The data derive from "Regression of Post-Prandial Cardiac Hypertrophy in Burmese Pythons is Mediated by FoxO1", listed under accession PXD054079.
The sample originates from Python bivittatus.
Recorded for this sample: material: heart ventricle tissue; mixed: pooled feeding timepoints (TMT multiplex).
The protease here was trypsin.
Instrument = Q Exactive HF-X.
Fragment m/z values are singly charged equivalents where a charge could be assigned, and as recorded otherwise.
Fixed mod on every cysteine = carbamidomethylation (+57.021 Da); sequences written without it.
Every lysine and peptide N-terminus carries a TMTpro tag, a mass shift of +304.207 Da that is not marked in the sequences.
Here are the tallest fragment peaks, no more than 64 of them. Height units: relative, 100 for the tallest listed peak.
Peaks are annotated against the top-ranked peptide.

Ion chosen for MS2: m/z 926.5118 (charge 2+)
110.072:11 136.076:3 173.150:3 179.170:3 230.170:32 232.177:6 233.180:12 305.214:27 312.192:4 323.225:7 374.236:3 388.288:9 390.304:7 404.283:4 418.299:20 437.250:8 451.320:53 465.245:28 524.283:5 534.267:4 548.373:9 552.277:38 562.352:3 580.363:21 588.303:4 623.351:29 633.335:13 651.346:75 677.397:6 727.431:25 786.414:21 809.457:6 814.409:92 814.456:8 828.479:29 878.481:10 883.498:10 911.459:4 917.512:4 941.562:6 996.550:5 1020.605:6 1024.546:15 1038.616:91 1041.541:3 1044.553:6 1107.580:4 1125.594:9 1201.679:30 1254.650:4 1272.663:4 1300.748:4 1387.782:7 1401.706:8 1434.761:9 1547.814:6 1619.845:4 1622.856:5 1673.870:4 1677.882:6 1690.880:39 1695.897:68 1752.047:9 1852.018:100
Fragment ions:
y1 +K: 451.32
y2 +E: 580.36
y3 +F: 727.43
y4 +T: 828.48
y5 +L: 941.56
y6 +P: 1038.62
y7 +Y: 1201.68
y8 +V: 1300.75
y9 +S: 1387.78
b1 +C: 465.25
b2 +S: 552.28
b3 +V: 651.35
b4 +Y: 814.41
b5 +P: 911.46
b6 +L: 1024.55
b7 +T: 1125.59
b8 +F: 1272.66
b9 +E: 1401.71
y2-H2O: 562.35
y6-H2O: 1020.61
b2-H2O: 534.27
b3-H2O: 633.34
b7-H2O: 1107.58
b8-H2O: 1254.65
a1: 437.25
a2: 524.28
a3: 623.35
a4: 786.41
a6: 996.55
precursor-H2O++: 917.51
precursor: 1852.02
internal-PLT: 312.19
internal-PLTFE: 588.30
imm. Y: 136.08
whole tag: 305.21
Likeliest peptide: CSVYPLTFEK, near certain, 99%
PTMs: only the fixed ones
Matched intensity: 71%
Bonds covered: 9 of 9
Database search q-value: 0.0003
Source protein: Guanine nucleotide-binding protein subunit beta-5 (GNB5, A0A9F5N1I3)
Residues: 77-86
Measured neutral mass: 1851.009 Da